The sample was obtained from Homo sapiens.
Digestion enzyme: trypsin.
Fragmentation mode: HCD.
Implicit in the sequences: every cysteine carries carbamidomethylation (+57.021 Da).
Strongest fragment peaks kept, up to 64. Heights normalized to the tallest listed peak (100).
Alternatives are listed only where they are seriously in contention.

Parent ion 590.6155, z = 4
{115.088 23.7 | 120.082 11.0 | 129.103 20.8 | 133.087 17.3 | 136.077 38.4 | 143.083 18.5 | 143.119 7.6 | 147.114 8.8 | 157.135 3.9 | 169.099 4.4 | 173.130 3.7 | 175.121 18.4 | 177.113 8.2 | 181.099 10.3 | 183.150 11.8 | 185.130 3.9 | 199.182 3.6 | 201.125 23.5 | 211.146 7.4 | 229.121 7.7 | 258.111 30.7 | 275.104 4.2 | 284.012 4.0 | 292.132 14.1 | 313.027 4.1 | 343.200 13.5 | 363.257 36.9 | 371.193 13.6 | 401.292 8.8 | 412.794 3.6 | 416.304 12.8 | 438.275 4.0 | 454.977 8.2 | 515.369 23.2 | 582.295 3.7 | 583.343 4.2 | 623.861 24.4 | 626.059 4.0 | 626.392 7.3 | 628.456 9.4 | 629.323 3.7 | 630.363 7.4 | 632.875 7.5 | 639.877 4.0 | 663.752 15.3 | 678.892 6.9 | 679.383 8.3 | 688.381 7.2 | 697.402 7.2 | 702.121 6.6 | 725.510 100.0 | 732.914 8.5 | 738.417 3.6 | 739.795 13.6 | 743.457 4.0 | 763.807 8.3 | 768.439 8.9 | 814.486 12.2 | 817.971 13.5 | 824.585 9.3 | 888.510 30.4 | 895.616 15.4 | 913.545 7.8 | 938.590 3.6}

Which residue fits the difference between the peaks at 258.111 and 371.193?
Between the peaks lies a gap of 113.082, matching leucine or isoleucine (L/I), for which the residue mass is 113.084.

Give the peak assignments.
115.09 -> a(2); 143.08 -> b(2); 157.14 -> internal IA-CO; 173.13 -> internal SI-CO; 175.12 -> y(1); 183.15 -> internal PI-CO; 185.13 -> internal IA; 201.13 -> internal SI; 211.15 -> internal PI; 229.12 -> internal DI; 258.11 -> b(3); 343.20 -> a(4); 363.26 -> y(6)++; 371.19 -> b(4); 412.79 -> y(7)++; 416.30 -> y(3); 515.37 -> y(4); 623.86 -> b(12)-H2O++; 626.06 -> y(17)+++; 626.39 -> y(17)+++ isotope; 628.46 -> y(5); 663.75 -> y(18)+++; 725.51 -> y(6); 732.91 -> b(14)++; 739.80 -> y(20)+++; 768.44 -> b(15)++; 817.97 -> b(16)++; 824.59 -> y(7); 895.62 -> y(8); 938.59 -> y(17)++

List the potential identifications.
1) AADIIDGLRKNPSIAVPIVLKR | 0.99

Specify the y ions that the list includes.
y1, y3, y4, y5, y6, y7, y8, y17, y18 and y20.

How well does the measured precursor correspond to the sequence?
Against the calculated m/z of 590.6101, the error is +9.2 ppm.

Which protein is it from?
Paired amphipathic helix protein Sin3a (SIN3A, Q96ST3), residues 677 to 698.